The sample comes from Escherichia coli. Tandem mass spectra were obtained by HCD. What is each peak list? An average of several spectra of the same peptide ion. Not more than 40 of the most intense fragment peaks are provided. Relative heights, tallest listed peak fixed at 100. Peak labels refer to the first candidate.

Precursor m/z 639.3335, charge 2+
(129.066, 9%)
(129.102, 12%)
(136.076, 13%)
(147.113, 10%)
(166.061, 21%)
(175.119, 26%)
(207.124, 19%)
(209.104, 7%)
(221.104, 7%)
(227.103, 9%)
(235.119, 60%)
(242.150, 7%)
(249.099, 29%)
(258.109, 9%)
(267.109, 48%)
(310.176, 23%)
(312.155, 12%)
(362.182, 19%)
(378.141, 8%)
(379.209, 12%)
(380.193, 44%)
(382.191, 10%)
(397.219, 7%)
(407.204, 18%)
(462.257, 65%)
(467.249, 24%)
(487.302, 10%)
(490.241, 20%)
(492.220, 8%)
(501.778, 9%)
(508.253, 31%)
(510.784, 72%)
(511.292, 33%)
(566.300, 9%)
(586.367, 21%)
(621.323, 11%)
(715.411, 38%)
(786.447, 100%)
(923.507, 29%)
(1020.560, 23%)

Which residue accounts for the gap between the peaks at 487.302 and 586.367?
With a residue mass of 99.068, valine (V) matches the gap of 99.065.

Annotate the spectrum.
129.066: b2 | 175.119: y1 | 207.124: int(PH-CO) | 209.104: int(HA) | 227.103: int(EP) | 235.119: int(PH) | 258.109: b3 | 462.257: y8(2+) | 487.302: y4 | 492.220: b5 | 501.778: y9-H2O(2+) | 510.784: y9(2+) | 511.292: y9(2+) M+1 | 566.300: y10-H2O(2+) | 586.367: y5 | 715.411: y6 | 786.447: y7 | 923.507: y8 | 1020.560: y9

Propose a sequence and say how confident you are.
AGEPHAEVQALR [99%]

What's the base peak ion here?
m/z 786.447, ion y7, the last 7 residues (AEVQALR), charge 1+.

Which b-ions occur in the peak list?
b2, b3 and b5.

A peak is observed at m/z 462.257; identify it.
m/z 462.257: y8(2+), the last 8 residues (HAEVQALR), charge 2+.

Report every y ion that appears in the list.
y1, y4, y5, y6, y7, y8 and y9.